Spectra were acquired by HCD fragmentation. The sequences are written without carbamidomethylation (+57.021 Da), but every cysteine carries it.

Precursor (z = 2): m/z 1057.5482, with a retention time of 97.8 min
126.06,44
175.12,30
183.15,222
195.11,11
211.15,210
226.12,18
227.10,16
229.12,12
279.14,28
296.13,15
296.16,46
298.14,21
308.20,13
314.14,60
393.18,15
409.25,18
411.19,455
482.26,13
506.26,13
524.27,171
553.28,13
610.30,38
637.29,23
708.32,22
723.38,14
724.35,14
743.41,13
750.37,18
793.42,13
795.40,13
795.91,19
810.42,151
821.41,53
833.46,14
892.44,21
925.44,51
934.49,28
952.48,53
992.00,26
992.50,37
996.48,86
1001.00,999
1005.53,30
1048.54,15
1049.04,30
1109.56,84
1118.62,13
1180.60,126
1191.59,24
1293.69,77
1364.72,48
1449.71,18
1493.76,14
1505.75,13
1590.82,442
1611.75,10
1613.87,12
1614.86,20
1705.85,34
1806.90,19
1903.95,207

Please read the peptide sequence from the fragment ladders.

The precursor, m/z 1057.5482 with charge state 2+, has neutral mass 2113.082 Da.

y ladder as read from the C-terminus, with water plus a proton (19.018) as the base:
y1 175.12: +156.10 = R
y(n) 553.28: +378.16 = residues left unassigned
y(n) 610.30: +57.02 = G
y(n) 723.38: +113.08 = L/I
y(n) 810.42: +87.04 = S
y(n) 925.44: +115.02 = D
y(n) 996.48: +71.04 = A
y(n) 1109.56: +113.08 = L/I
y(n) 1180.60: +71.04 = A
y(n) 1293.69: +113.09 = L/I
y(n) 1364.72: +71.03 = A
y(n) 1493.76: +129.04 = E
y(n) 1590.82: +97.06 = P
y(n) 1705.85: +115.03 = D
y(n) 1806.90: +101.05 = T
y(n) 1903.95: +97.05 = P
MH+ exceeds the last y ion by 210.14, corresponding to a gap (could be L/I + P, in either order)

b series, N-terminal residue first, counted from a proton (1.007):
b2 211.15: +210.14 = a gap (could be L/I + P, in either order)
b3 308.20: +97.05 = P
b4 409.25: +101.05 = T
b5 524.27: +115.02 = D
b7 750.37: +226.10 = a gap (could be E + P, in either order)
b8 821.41: +71.04 = A
b9 934.49: +113.08 = L/I
b10 1005.53: +71.04 = A
b11 1118.62: +113.09 = L/I

From these steps alone: <210.14>PTDPEALALADSLG<378.16>R. Read L as L or I.

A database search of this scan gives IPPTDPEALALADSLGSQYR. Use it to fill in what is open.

IP accounts for the 210.14 gap (calc. 210.137).
SQY accounts for the 378.16 gap (calc. 378.154).
Calculated mass 2113.069 Da; observed 2113.082 Da.

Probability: 99%
Ions assigned:
* 175.12 = y1
* 183.15 = a2
* 195.11 = internal PP
* 211.15 = b2
* 227.10 = internal PE
* 296.13 = internal PTD-H2O
* 296.16 = internal PPT
* 298.14 = internal PEA
* 308.20 = b3
* 314.14 = internal PTD
* 409.25 = b4
* 411.19 = internal PPTD
* 482.26 = internal PEALA
* 506.26 = b5-H2O
* 524.27 = b5
* 553.28 = y4
* 610.30 = y5
* 637.29 = internal PPTDPE
* 723.38 = y6
* 750.37 = b7
* 793.42 = a8
* 795.91 = y15 2+
* 810.42 = y7
* 821.41 = b8
* 925.44 = y8
* 934.49 = b9
* 952.48 = y18 2+
* 992.00 = y19-H2O 2+
* 992.50 = y19-NH3 2+
* 996.48 = y9
* 1001.00 = y19 2+
* 1005.53 = b10
* 1048.54 = precursor-H2O 2+
* 1049.04 = precursor-NH3 2+
* 1109.56 = y10
* 1118.62 = b11
* 1180.60 = y11
* 1293.69 = y12
* 1364.72 = y13
* 1493.76 = y14
* 1590.82 = y15
* 1705.85 = y16
* 1806.90 = y17
* 1903.95 = y18